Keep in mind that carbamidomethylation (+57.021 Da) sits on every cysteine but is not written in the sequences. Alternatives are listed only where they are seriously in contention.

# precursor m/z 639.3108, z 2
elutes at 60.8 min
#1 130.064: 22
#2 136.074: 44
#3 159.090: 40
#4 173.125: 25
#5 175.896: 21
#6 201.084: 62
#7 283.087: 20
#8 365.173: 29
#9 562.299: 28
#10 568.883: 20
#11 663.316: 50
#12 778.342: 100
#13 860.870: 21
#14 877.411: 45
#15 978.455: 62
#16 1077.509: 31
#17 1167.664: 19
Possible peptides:
* EAVTVDCLQSR - 99%
Chemical formula: C51H88N16O20S
Precursor mass error: -0.9 ppm
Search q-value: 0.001
Observed mass: 1276.607 Da
Labelled peaks: 663.316 [y5], 778.342 [y6], 877.411 [y7], 978.455 [y8], 201.084 [b2]

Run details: Recorded for this sample: organism: Nicotiana benthamiana. Digestion: trypsin. Which instrument and fragmentation? Orbitrap Exploris 480 and HCD.